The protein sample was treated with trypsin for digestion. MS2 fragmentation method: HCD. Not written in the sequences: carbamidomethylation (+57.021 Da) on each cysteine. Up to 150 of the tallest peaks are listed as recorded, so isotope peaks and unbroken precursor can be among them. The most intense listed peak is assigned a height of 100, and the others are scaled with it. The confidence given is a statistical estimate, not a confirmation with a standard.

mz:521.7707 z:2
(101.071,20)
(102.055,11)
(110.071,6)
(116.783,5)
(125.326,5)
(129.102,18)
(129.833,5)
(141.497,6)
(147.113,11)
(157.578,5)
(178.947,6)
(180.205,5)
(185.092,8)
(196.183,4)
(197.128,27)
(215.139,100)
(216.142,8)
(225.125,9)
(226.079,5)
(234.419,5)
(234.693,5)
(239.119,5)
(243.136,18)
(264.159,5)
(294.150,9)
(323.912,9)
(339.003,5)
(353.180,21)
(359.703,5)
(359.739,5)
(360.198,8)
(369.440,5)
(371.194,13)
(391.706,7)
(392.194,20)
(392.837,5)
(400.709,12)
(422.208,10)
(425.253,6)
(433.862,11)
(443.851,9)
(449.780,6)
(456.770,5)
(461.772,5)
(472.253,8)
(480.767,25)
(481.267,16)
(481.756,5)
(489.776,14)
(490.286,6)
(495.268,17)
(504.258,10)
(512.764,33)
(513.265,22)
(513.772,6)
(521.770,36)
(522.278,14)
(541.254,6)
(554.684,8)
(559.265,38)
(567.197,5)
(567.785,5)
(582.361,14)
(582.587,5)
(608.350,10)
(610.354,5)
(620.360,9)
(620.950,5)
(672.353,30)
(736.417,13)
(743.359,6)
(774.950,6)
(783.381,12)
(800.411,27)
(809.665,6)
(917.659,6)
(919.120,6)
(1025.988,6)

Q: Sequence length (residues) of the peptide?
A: Its length is 8 residues.

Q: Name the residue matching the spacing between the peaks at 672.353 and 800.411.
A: That is a gap of 128.058, so it matches glutamine (Q) (residue mass 128.059).

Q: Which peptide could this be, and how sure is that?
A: EIQLHQM[Oxidation]K - 0.99

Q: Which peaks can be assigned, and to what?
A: [(147.11, "y1"), (294.15, "y2"), (422.21, "y3"), (559.27, "y4"), (672.35, "y5"), (800.41, "y6"), (400.71, "y6 2+"), (243.14, "b2"), (371.19, "b3"), (129.10, "y1-H2O"), (495.27, "y4-CH4SO"), (541.25, "y4-H2O"), (608.35, "y5-CH4SO"), (736.42, "y6-CH4SO"), (783.38, "y6-NH3"), (392.19, "y6-NH3 2+"), (225.13, "b2-H2O"), (353.18, "b3-H2O"), (102.06, "a1"), (215.14, "a2"), (489.78, "p-CH4SO 2+"), (512.76, "p-H2O 2+"), (521.77, "p 2+"), (101.07, "imm. Q"), (110.07, "imm. H"), (216.14, "a2 isotope"), (513.27, "p-H2O 2+ isotope")]

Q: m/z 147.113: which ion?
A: It is y1 at m/z 147.113: the last residue (K), charge 1+.

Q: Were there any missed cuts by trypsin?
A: Count: 0.

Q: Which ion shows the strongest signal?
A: What appears at m/z 215.139 is a2, namely the first 2 residues (EI), charge 1+, minus CO.

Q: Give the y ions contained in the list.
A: y1, y2, y3, y4, y5 and y6.